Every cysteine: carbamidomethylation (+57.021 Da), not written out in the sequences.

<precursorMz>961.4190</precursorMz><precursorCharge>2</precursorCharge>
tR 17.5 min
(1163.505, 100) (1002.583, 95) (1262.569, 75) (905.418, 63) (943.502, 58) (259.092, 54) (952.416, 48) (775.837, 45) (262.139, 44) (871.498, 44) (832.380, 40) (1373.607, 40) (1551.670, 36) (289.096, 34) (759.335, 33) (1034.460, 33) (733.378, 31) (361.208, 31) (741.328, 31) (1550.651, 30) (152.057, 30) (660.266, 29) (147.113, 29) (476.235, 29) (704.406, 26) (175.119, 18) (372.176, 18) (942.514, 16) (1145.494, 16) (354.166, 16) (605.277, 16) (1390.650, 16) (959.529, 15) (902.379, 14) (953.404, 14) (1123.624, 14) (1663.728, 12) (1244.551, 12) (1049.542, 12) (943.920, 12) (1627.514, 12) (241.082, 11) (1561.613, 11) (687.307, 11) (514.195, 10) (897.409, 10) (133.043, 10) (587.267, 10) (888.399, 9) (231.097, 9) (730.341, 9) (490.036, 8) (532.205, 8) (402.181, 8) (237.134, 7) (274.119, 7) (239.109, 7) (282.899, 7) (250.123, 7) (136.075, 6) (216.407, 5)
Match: EELCQVEEGDKEDVDK (confidence 99%)
PTMs: only the fixed ones
Monoisotopic mass: 1920.8259 Da
Error: -1.3 ppm
Share of listed intensity explained: 68%
Cleavages seen: 13 of 15
Protein: Aldehyde dehydrogenase 1A1 (ALDH1A1, P00352)
Species: Homo sapiens
Observed mass: 1920.823 Da
Order not shown by the fragments: G9-D10
Peak identities:
147.113 → y1
262.139 → y2
361.208 → y3
476.235 → y4
605.277 → y5
733.378 → y6
905.418 → y8
1034.460 → y9
1163.505 → y10
1262.569 → y11
1390.650 → y12
1550.651 → y13
775.837 → y13++
1663.728 → y14
832.380 → y14++
259.092 → b2
372.176 → b3
532.205 → b4
660.266 → b5
759.335 → b6
1561.613 → b13
587.267 → y5-H2O
888.399 → y8-NH3
1145.494 → y10-H2O
1244.551 → y11-H2O
1373.607 → y12-NH3
687.307 → y12-NH3++
241.082 → b2-H2O
354.166 → b3-H2O
514.195 → b4-H2O
741.328 → b6-H2O
231.097 → a2
952.416 → parent-H2O++
274.119 → int LC
289.096 → int CQ
402.181 → int LCQ
133.043 → imm C(cam)

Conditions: Sample: Homo sapiens. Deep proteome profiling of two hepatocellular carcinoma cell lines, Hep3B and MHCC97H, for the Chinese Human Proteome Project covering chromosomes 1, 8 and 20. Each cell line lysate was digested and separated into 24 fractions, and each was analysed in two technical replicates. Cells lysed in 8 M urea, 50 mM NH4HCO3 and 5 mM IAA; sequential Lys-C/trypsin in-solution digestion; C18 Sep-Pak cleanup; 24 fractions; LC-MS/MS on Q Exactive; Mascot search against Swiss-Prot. The sample: run type: fraction series; strain: Hep3B; material: cells; health: hepatocellular carcinoma; method: Q Exactive, data-dependent LC-MS/MS; fraction: fraction 2. Tandem mass spectra were obtained by HCD.